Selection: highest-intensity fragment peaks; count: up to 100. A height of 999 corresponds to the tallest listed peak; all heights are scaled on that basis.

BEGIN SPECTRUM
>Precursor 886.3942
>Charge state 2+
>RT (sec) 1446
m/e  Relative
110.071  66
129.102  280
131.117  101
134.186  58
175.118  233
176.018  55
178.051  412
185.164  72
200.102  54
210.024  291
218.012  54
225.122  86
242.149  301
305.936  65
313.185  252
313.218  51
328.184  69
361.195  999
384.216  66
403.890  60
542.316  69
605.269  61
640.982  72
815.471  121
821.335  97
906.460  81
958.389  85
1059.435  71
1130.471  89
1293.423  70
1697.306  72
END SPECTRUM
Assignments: 175.12 [y1]; 361.20 [y2]; 605.27 [y4]; 821.34 [y6]; 958.39 [y7]; 1059.44 [y8]; 1130.47 [y9]; 242.15 [b2]; 313.19 [b3]; 384.22 [b4]; 225.12 [b2-NH3]; 200.10 [int QA]; 110.07 [Imm-H]
Peptide candidates:
- LQAAEEATHTDEDWR (99%)
Mods: none; Share of listed intensity explained: 54%; From protein: Ribosomal silencing factor RsfS (rsfS, Q9RDK9); Order not shown by the fragments: L1-Q2, T10-D11, E12-D13

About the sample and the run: The sample was taken from Streptomyces coelicolor A3(2). Recorded for this sample: strain: A3(2); material: 70S ribosome fraction; genotype: wild type; treatment: untreated. Digestion was done with trypsin. Fragmentation was carried out by HCD, with Q Exactive as the instrument.